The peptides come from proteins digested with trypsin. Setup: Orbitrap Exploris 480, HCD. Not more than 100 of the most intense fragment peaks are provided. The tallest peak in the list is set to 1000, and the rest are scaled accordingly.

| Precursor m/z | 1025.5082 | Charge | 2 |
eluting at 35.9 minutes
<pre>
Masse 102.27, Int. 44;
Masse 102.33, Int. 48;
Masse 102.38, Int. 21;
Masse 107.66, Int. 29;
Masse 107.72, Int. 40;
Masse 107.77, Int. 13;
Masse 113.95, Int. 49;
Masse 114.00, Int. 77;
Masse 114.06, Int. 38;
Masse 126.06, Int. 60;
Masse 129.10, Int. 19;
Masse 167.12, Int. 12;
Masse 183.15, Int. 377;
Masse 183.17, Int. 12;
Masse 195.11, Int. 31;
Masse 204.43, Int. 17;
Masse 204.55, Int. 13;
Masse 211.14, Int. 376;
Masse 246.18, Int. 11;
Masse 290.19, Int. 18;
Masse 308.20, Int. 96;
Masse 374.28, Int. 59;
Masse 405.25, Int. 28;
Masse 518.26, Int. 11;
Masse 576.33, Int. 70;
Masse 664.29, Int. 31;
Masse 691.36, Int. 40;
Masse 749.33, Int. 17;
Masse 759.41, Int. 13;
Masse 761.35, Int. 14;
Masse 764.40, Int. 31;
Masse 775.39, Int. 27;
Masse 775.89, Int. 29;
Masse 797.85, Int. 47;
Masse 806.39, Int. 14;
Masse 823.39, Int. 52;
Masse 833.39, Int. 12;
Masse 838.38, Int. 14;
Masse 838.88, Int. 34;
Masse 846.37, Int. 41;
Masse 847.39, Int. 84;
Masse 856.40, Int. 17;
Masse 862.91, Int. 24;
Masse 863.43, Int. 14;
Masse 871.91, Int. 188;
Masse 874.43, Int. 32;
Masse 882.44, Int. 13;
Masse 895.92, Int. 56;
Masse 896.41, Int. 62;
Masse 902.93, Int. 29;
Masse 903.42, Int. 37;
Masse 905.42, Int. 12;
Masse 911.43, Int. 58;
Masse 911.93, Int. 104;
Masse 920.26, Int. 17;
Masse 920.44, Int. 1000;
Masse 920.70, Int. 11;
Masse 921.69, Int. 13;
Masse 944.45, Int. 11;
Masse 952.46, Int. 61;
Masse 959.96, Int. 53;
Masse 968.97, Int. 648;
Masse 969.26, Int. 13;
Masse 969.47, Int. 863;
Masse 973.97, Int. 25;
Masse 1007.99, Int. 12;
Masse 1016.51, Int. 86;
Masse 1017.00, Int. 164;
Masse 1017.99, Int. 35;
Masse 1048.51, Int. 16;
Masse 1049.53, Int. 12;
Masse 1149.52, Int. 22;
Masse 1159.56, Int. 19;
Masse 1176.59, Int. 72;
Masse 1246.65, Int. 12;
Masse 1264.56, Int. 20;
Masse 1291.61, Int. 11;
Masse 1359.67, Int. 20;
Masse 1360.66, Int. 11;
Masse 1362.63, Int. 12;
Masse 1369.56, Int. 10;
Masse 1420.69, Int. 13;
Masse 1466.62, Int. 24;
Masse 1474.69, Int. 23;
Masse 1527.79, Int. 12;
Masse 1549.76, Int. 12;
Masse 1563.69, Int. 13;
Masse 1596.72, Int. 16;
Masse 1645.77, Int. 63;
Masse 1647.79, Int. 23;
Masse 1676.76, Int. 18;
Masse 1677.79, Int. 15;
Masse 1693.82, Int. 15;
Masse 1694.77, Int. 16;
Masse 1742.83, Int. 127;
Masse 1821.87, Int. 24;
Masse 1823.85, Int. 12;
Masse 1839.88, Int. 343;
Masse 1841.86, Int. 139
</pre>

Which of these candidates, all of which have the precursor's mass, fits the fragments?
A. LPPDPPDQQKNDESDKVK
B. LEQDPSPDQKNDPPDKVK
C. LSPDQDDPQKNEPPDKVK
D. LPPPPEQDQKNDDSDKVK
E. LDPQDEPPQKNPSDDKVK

D, sequence LPPPPEQDQKNDDSDKVK.

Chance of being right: 99%
Peak annotations:
ion	m/z
y2	246.18
y3	374.28
y5	576.33
y6	691.36
y7	806.39
y8	920.44
y10	1176.59
y11	1291.61
y14	1645.77
y14²⁺	823.39
y15	1742.83
y15²⁺	871.91
y16	1839.88
y17²⁺	968.97
b2	211.14
b3	308.20
b4	405.25
b7	759.41
b8	874.43
b12	1359.67
b13	1474.69
b15	1676.76
b15²⁺	838.88
b16²⁺	902.93
b17²⁺	952.46
y1-H2O	129.10
y8-NH3	903.42
y10-NH3	1159.56
y15-H2O²⁺	862.91
y16-H2O	1821.87
y16-H2O²⁺	911.43
y16-NH3²⁺	911.93
y17-H2O²⁺	959.96
b3-H2O	290.19
a2	183.15
precursor-H2O²⁺	1016.51
precursor-NH3²⁺	1017.00
int. PP-CO	167.12
int. PP	195.11
int. PPPPE	518.26
int. PPPEQD	664.29
y17²⁺ iso1	969.47